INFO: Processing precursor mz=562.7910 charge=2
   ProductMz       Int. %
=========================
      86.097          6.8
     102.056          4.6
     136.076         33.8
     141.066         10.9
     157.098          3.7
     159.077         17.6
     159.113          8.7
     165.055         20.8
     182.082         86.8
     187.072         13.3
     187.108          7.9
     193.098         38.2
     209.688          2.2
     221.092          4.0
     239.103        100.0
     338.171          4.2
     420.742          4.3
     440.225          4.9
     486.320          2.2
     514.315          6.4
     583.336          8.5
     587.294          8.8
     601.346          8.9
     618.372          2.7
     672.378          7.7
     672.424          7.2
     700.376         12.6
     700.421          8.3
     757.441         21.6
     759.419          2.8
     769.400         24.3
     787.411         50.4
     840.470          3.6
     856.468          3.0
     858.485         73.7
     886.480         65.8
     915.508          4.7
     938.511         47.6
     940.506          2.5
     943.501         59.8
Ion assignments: y(1) at 182.082, y(2) at 239.103, y(3) at 338.171, y(8) at 938.511, b(2) at 187.072, b(4) at 440.225, b(5) at 587.294, b(6) at 700.376, b(7) at 787.411, b(8) at 886.480, b(9) at 943.501, y(2)-H2O at 221.092, b(7)-H2O at 769.400, a(2) at 159.077, a(7) at 759.419, a(8) at 858.485, a(9) at 915.508, int VG at 157.098, int SV-CO at 159.113, int SV at 187.108, int PRFI at 514.315, int PRFIS at 601.346, immonium L/I at 86.097, immonium E at 102.056, immonium Y at 136.076
Candidate peptides:
#1 GEPRFISVGY (0.99)
Mods: none
Chemical formula: C52H77N13O15
Error: +1.1 ppm
Intensity explained: 82%
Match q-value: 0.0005
Measured neutral mass: 1123.567 Da
Order not shown by the fragments: G1-E2, P3-R4

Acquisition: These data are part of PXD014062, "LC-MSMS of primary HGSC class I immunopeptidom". The specimen is from Homo sapiens. Sample details: material: ovarian tumor tissue; clinical group: high-grade serous ovarian carcinoma; extract: MHC class I immunoprecipitated peptides (W6/32). The spectra come from peptides that were not subjected to protease digestion. For these measurements the instrument was Q Exactive HF.